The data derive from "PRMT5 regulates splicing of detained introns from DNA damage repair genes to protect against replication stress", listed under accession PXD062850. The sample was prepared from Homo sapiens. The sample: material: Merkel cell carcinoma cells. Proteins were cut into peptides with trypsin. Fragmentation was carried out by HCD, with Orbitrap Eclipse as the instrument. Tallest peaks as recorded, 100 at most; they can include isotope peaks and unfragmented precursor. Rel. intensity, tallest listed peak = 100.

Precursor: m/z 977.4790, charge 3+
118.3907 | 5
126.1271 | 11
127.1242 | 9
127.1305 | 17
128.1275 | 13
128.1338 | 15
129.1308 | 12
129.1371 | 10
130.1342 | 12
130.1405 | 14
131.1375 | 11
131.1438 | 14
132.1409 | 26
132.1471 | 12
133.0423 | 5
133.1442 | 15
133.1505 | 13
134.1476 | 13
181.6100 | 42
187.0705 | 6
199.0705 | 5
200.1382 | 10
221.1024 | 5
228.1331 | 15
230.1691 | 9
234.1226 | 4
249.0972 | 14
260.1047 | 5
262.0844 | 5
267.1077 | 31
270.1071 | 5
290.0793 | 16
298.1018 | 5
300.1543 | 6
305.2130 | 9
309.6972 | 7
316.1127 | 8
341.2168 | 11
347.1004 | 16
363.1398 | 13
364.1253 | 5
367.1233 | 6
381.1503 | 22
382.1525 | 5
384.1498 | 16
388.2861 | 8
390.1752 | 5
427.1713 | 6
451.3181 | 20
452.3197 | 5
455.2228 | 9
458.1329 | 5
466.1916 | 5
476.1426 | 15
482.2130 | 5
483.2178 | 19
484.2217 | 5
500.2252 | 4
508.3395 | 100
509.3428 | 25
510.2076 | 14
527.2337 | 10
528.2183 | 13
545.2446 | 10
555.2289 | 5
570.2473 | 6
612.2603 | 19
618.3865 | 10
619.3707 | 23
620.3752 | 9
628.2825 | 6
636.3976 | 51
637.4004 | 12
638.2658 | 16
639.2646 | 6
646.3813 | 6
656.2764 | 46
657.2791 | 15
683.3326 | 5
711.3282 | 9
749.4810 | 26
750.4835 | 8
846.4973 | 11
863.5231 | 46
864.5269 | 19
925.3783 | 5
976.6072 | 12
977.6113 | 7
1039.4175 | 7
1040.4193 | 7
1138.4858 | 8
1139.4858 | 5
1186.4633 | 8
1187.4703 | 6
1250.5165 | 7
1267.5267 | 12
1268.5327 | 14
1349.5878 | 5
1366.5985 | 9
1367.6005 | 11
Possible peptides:
1. EHNFQPGDNVEVC(+57.02)EGELINLQGK(+304.21) (almost certain, 99%)
PTMs: carbamidomethylation on C13 and a TMTpro tag on K23 | Formula: C119[13C]7H197N33[15N]2O43S | Calculated monoisotopic mass: 2929.4201 Da | Mass error: -1.7 ppm | Share of listed intensity explained: 84% | Backbone bonds with an ion: 14 of 22 | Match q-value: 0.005 | Precursor neutral mass: 2929.415 Da | Residues the ladder does not order: E1-H2, P6-D8, C13-I18
Explained peaks:
451.32 → y(1)
508.34 → y(2)
636.40 → y(3)
749.48 → y(4)
863.52 → y(5)
267.11 → b(2)
381.15 → b(3)
528.22 → b(4)
656.28 → b(5)
925.38 → b(8)
1039.42 → b(9)
1138.49 → b(10)
1267.53 → b(11)
1366.60 → b(12)
618.39 → y(3)-H2O
619.37 → y(3)-NH3
846.50 → y(5)-NH3
249.10 → b(2)-H2O
363.14 → b(3)-H2O
364.13 → b(3)-NH3
510.21 → b(4)-H2O
638.27 → b(5)-H2O
500.23 → a(4)
628.28 → a(5)
187.07 → EG internal
200.14 → IN-CO internal
228.13 → IN internal
260.10 → VC(+57.02) internal
262.08 → C(+57.02)E-CO internal
270.11 → PGD internal
290.08 → C(+57.02)E internal
298.10 → EGE-H2O internal
300.15 → GEL internal
316.11 → EGE internal
341.22 → LIN internal
347.10 → C(+57.02)EG internal
384.15 → PGDN internal
390.18 → NFQ internal
476.14 → C(+57.02)EGE internal
483.22 → PGDNV internal
527.23 → HNFQ internal
612.26 → PGDNVE internal
133.04 → imm C(cam)
305.21 → tag ion
126.13 → reporter
127.12 → reporter
127.13 → reporter
128.13 → reporter
128.13 → reporter
129.13 → reporter
129.14 → reporter
130.13 → reporter
130.14 → reporter
131.14 → reporter
131.14 → reporter
132.14 → reporter
132.15 → reporter
133.14 → reporter
133.15 → reporter
134.15 → reporter
382.15 → b(3) M+1
452.32 → y(1) M+1
484.22 → PGDNV internal M+1
509.34 → y(2) M+1
620.38 → y(3)-NH3 M+1
637.40 → y(3) M+1
639.26 → b(5)-H2O M+1
657.28 → b(5) M+1
750.48 → y(4) M+1
864.53 → y(5) M+1
1040.42 → b(9) M+1
1139.49 → b(10) M+1
1268.53 → b(11) M+1
1367.60 → b(12) M+1